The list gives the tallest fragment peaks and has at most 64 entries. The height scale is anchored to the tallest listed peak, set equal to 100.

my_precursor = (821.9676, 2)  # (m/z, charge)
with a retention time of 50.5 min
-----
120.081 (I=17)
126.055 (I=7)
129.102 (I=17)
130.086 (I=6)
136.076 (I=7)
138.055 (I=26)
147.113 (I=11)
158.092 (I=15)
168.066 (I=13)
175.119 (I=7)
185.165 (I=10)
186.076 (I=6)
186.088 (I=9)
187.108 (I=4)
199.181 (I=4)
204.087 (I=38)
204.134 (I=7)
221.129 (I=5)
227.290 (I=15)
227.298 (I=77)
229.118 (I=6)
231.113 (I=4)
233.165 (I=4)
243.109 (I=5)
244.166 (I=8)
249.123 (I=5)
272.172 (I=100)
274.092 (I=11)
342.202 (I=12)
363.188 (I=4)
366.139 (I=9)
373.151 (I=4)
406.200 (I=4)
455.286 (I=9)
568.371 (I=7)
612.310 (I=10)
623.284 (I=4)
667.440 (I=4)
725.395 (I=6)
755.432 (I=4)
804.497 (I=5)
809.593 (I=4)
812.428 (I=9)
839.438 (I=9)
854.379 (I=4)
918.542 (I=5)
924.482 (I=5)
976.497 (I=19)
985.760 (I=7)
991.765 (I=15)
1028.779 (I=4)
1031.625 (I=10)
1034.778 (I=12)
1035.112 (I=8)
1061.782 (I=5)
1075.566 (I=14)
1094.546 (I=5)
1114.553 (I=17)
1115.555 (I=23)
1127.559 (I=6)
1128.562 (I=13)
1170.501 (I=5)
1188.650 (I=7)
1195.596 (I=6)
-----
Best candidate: EVLLLVHNLPQDPR
How sure: secure, 98%
Other contenders: none
Modified residues: none | From protein: Cell adhesion molecule CEACAM8 (CEACAM8, P31997) | Species: Homo sapiens | Observed mass: 1641.921 Da | Stretches of unproven order: E1-V2, P10-D12
Peak labels:
-----
120.081 (I=17) "?"
126.055 (I=7) "?"
129.102 (I=17) "?"
130.086 (I=6) "?"
136.076 (I=7) "?"
138.055 (I=26) "?"
147.113 (I=11) "?"
158.092 (I=15) "y(1)-17"
168.066 (I=13) "?"
175.119 (I=7) "y(1)"
185.165 (I=10) "?"
186.076 (I=6) "?"
186.088 (I=9) "?"
187.108 (I=4) "?"
199.181 (I=4) "?"
204.087 (I=38) "?"
204.134 (I=7) "?"
221.129 (I=5) "?"
227.290 (I=15) "?"
227.298 (I=77) "?"
229.118 (I=6) "b(2)"
231.113 (I=4) "?"
233.165 (I=4) "?"
243.109 (I=5) "?"
244.166 (I=8) "?"
249.123 (I=5) "?"
272.172 (I=100) "y(2)"
274.092 (I=11) "?"
342.202 (I=12) "b(3)"
363.188 (I=4) "?"
366.139 (I=9) "?"
373.151 (I=4) "?"
406.200 (I=4) "?"
455.286 (I=9) "b(4)"
568.371 (I=7) "b(5)"
612.310 (I=10) "y(5)"
623.284 (I=4) "?"
667.440 (I=4) "b(6)"
725.395 (I=6) "y(6)"
755.432 (I=4) "?"
804.497 (I=5) "b(7)"
809.593 (I=4) "?"
812.428 (I=9) "?"
839.438 (I=9) "y(7)"
854.379 (I=4) "?"
918.542 (I=5) "b(8)"
924.482 (I=5) "?"
976.497 (I=19) "y(8)"
985.760 (I=7) "?"
991.765 (I=15) "?"
1028.779 (I=4) "?"
1031.625 (I=10) "b(9)"
1034.778 (I=12) "?"
1035.112 (I=8) "?"
1061.782 (I=5) "?"
1075.566 (I=14) "y(9)"
1094.546 (I=5) "?"
1114.553 (I=17) "?"
1115.555 (I=23) "?"
1127.559 (I=6) "?"
1128.562 (I=13) "?"
1170.501 (I=5) "?"
1188.650 (I=7) "y(10)"
1195.596 (I=6) "?"
-----

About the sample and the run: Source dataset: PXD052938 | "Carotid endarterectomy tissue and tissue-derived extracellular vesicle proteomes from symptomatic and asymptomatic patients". Organism: Homo sapiens. Tissue was pulverised and extracted in RIPA buffer. EVs were isolated by collagenase digestion, size exclusion chromatography and density gradient ultracentrifugation. Digestion used the PreOmics iST kit (Lys-C/trypsin). Label-free LC-MS/MS was run on an Orbitrap Exploris 480. Digest: trypsin. Run on Orbitrap Exploris 480, fragmented with HCD.